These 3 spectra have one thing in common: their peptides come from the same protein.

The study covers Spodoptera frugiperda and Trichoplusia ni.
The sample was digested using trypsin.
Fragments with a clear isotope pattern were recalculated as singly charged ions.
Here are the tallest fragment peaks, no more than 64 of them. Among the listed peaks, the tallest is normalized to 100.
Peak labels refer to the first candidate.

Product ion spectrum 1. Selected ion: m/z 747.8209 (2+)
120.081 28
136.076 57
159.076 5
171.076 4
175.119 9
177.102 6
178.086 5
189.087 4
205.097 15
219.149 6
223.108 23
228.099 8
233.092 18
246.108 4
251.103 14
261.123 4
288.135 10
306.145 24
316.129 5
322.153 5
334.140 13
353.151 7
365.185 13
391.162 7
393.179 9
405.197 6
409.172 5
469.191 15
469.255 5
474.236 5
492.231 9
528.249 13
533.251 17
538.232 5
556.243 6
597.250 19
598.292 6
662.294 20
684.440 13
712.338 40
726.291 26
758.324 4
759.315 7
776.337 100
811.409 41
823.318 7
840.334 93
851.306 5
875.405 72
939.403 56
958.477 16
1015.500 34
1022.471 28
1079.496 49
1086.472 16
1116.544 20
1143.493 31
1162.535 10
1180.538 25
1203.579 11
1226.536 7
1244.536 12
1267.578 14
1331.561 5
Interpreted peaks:
- y1, 175.119
- y2, 322.153
- y3, 469.191
- y4, 597.250
- y5, 726.291
- y6, 840.334
- y7, 939.403
- y8, 1086.472
- y9, 1143.493
- y10, 1244.536
- y11, 1331.561
- b2, 251.103
- b4, 409.172
- b5, 556.243
- y4-CH4SO, 533.251
- y5-CH4SO, 662.294
- y6-CH4SO, 776.337
- y7-CH4SO, 875.405
- y8-CH4SO, 1022.471
- y9-CH4SO, 1079.496
- y10-CH4SO, 1180.538
- y10-H2O, 1226.536
- y11-CH4SO, 1267.578
- b2-H2O, 233.092
- b3-H2O, 334.140
- b4-H2O, 391.162
- b5-H2O, 538.232
- a2, 223.108
- a5, 528.249
- TG internal, 159.076
- ST-H2O internal, 171.076
- GF-CO internal, 177.102
- ST internal, 189.087
- GF internal, 205.097
- STG-H2O internal, 228.099
- STG internal, 246.108
- TGF-H2O internal, 288.135
- TGF internal, 306.145
- STGF internal, 393.179
- F immonium, 120.081
- Y immonium, 136.076
Top candidate: YSTGFVNEQM[+15.9949]M[+15.9949]R - 0.99

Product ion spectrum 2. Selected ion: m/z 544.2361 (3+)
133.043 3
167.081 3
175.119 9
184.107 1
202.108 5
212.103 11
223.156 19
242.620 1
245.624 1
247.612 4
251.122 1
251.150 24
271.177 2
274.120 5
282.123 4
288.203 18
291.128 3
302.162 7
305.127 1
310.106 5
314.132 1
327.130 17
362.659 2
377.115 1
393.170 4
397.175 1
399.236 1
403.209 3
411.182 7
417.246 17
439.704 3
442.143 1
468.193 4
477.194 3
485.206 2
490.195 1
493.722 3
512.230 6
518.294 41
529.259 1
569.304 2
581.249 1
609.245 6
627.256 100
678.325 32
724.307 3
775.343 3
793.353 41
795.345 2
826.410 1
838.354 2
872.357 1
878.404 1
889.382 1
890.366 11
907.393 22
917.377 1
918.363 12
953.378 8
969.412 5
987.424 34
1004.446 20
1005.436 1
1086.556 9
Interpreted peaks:
- y1, 175.119
- y2, 288.203
- y3, 417.246
- y4, 518.294
- y5, 678.325
- y6, 793.353
- y6²⁺, 397.175
- y7, 907.393
- y8, 1004.446
- b2, 251.150
- b3, 411.182
- b4, 512.230
- b5, 627.256
- b5²⁺, 314.132
- b6, 724.307
- b6²⁺, 362.659
- b7, 838.354
- b8, 953.378
- b8²⁺, 477.194
- y2-NH3, 271.177
- y3-H2O, 399.236
- y6-H2O, 775.343
- y7-H2O, 889.382
- y7-NH3, 890.366
- y8-NH3, 987.424
- y8-H2O²⁺, 493.722
- b3-H2O, 393.170
- b4-H2O²⁺, 247.612
- b5-H2O, 609.245
- b5-H2O²⁺, 305.127
- b8-H2O²⁺, 468.193
- a2, 223.156
- PN-CO internal, 184.107
- PN internal, 212.103
- IC[+57.0215] internal, 274.120
- DPN internal, 327.130
- C[+57.0215]TD internal, 377.115
- IC[+57.0215]TD internal, 490.195
- C(cam) immonium, 133.043
Top candidate: HIC[+57.0215]TDPNDC[+57.0215]TELR - 0.99

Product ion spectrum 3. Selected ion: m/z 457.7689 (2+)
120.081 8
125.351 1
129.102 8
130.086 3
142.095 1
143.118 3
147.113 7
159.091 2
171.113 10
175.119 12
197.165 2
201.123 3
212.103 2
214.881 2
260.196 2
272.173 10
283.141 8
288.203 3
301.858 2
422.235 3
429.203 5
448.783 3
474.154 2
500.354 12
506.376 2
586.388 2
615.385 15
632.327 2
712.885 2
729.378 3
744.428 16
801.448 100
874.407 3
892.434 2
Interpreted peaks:
- y1, 175.119
- y2, 288.203
- y4, 500.354
- y5, 615.385
- y6, 744.428
- y7, 801.448
- b2, 171.113
- a2, 143.118
Top candidate: IGEDLVIR - 0.99

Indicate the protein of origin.
NADH-cytochrome b5 reductase (LOC113508463, A0A7E5X2B7, Trichoplusia ni).

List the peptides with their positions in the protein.
IGEDLVIR (105-112), HICTDPNDCTELR (213-225), YSTGFVNEQMMR (268-279).

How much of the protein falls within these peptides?
Out of 321 residues, 33; that is 10%.